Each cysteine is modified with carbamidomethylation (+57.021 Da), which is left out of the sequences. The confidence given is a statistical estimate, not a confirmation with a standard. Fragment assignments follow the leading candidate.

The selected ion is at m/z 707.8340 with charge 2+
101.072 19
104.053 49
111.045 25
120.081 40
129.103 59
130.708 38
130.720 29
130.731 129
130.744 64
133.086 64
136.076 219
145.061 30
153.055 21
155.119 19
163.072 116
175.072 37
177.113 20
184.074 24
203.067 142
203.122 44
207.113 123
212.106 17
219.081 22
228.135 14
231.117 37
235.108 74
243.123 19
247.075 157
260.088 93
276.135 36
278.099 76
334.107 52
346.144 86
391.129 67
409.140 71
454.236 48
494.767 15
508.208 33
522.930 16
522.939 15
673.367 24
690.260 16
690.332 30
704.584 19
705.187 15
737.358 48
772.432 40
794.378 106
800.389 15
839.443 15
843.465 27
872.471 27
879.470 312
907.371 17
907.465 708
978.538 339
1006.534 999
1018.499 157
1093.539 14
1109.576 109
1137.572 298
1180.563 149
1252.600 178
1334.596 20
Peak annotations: imm M = 104.053 | imm Y = 136.076 | y2-H2O = 145.061 | y2 = 163.072 | internal-DS-CO = 175.072 | internal-DS = 203.067 | internal-VM-CO = 203.122 | a2 = 207.113 | internal-MD-CO = 219.081 | internal-VM = 231.117 | b2 = 235.108 | internal-MD = 247.075 | y3-H2O = 260.088 | y3 = 278.099 | internal-MDS = 334.107 | internal-VMD = 346.144 | y4-H2O = 391.129 | y4 = 409.140 | b9^2 = 454.236 | b10-H2O^2 = 494.767 | y5 = 508.208 | b7 = 737.358 | b8 = 794.378 | a9 = 879.470 | b9 = 907.465 | a10 = 978.538 | b10 = 1006.534 | y10-H2O = 1018.499 | y11 = 1093.539 | a11 = 1109.576 | b11 = 1137.572 | y12 = 1180.563 | b12 = 1252.600
Best match: YASGRTTGIVMDSG, 99%
Mods: none; Formula: C58H95N17O22S; Mass error: -1.7 ppm; Explained intensity: 84%; Cleavages seen: 8 of 13; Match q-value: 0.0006; Residues whose order the peaks leave open: Y1-A2, G4-T7, S13-G14

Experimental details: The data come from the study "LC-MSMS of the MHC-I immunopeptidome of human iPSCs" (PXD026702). The sample material stems from Homo sapiens. Experimental condition: strain: Fibro-iPSC; material: cells; treatment: untreated; extract: MHC class I immunoprecipitation (W6/32). Enzyme field: none; sample not digested. Mass spectrometer: Q Exactive HF.